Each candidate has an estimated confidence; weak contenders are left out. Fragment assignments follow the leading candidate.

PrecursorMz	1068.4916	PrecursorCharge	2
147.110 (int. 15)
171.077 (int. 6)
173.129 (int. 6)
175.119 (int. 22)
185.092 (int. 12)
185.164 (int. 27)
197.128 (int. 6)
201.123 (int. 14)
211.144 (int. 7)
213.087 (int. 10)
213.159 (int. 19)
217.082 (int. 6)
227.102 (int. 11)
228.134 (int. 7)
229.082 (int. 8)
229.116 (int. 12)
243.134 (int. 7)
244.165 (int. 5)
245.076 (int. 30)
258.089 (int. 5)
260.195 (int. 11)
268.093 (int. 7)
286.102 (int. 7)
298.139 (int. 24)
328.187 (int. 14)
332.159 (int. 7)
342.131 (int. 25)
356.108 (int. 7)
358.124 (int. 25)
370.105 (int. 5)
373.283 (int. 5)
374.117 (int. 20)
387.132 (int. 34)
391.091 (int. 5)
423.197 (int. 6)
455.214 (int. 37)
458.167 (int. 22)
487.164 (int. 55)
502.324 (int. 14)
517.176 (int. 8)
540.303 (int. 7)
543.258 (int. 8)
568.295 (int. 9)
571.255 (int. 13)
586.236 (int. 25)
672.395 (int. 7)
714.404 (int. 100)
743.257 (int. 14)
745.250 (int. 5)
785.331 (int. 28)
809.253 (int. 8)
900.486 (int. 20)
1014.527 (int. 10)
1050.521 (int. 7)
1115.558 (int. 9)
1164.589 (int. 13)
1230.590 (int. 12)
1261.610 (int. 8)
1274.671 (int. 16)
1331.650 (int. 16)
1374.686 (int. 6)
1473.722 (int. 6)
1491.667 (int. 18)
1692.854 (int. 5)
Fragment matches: a2 (185.164), b2 (213.159), y2 (260.195), b3 (328.187), int. PDE (342.131), y3 (373.283), int. PDEL (455.214), y4 (502.324), int. PDELI (568.295), y6 (714.404), y7 (900.486), y8 (1014.527), y9 (1115.558), y10 (1230.590), y11 (1331.650), y12 (1491.667)
Ranked matches: {"VLDSTEC[+57.0215]TDTNWPDELIK": "99%"}
Mass error: -2.0 ppm | Intensity explained: 37% | Backbone bonds with an ion: 12 of 17 | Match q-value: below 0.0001 | From protein: Eukaryotic translation initiation factor 3 subunit M (A0A5K4F9L7) | Position in protein: 29-46 | Neutral mass: 2134.969 Da

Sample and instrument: The biological material was derived from Schistosoma mansoni. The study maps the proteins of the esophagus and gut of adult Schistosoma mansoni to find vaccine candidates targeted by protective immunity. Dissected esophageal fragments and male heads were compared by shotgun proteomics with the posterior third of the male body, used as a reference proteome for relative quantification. Recorded for this sample: material: male head; time: adult, 45 days after mouse infection; sex: male. The enzyme used for digestion was trypsin.